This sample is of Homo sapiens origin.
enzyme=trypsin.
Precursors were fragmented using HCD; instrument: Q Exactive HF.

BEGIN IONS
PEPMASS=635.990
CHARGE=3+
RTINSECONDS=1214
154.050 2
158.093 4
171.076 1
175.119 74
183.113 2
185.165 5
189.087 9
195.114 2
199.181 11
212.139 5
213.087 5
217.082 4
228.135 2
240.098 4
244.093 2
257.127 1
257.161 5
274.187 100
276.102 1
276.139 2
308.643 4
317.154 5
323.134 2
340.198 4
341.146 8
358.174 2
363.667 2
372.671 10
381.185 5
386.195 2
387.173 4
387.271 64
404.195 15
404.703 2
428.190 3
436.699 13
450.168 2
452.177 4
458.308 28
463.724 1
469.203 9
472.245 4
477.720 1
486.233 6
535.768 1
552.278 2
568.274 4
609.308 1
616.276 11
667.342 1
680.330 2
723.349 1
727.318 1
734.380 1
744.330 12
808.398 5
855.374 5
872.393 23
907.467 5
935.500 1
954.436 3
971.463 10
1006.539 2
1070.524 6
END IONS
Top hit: KM(+15.99)QPDQQVVINC(+47.98)AIVR
P(correct): 90%
PTMs: oxidation on M2 and trioxidation on C12 | Chemical formula: C78H136N24O27S2 | Share of listed intensity explained: 87% | Backbone bonds with an ion: 13 of 15 | From protein: Vasodilator-stimulated phosphoprotein (VASP, P50552) | Species: Homo sapiens | Neutral mass: 1904.948 Da | Order not fixed by the main ion series: K1-M2, P4-D5
Fragment matches: {"158.093": "y1-17", "175.119": "y1", "212.139": "b2-64", "213.087": "int PD", "228.135": "int QV", "244.093": "int DQ", "257.161": "y2-17", "274.187": "y2", "276.102": "int M(+15.99)Q", "276.139": "b2", "308.643": "b5^2", "340.198": "b3-64", "341.146": "int QPD", "363.667": "b6-18^2", "372.671": "b6^2", "387.173": "b3-17", "387.271": "y3", "404.195": "b3", "428.190": "b7-17^2", "436.699": "b7^2", "450.168": "int INC(+47.98)A", "458.308": "y4", "469.203": "int QPDQ", "477.720": "b8-17^2", "486.233": "b8^2", "535.768": "b9^2", "552.278": "b5-64", "568.274": "int PDQQV", "609.308": "y5", "616.276": "b5", "667.342": "int PDQQVV", "723.349": "y6", "744.330": "b6", "808.398": "b7-64", "855.374": "b7-17", "872.393": "b7", "907.467": "b8-64", "935.500": "y8", "954.436": "b8-17", "971.463": "b8", "1006.539": "b9-64", "1070.524": "b9"}